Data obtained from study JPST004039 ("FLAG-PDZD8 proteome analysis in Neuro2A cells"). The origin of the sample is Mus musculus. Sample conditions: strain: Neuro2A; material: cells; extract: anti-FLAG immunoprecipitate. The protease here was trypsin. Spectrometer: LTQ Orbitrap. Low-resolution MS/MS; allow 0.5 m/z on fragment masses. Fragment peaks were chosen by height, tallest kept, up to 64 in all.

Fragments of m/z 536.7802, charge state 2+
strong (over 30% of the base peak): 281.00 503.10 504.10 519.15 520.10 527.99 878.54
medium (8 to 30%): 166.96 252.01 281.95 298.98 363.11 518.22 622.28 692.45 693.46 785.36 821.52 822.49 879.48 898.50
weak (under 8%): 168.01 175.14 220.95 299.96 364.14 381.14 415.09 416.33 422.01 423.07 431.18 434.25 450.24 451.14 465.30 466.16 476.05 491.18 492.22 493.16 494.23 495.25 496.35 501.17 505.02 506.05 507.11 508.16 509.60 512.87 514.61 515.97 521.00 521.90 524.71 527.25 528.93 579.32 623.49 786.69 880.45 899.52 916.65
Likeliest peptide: (+57.02)-HGELQYLR, probability 0.80; or H(+57.02)GELQYLR, probability 0.10
Protein: Thymidylate synthase (Tyms, P07607)
Residues: 22-29
Species: Mus musculus
Neutral mass: 1071.546 Da
Peaks accounted for for the first candidate:
175.14  y1
579.32  y4
692.45  y5
821.52  y6
878.54  y7
252.01  b2
381.14  b3
494.23  b4
622.28  b5
785.36  b6
898.50  b7
434.25  y3-NH3
363.11  b3-H2O
527.99  prec-H2O^2
364.14  b3-H2O+i
693.46  y5+i
822.49  y6+i
879.48  y7+i
899.52  b7+i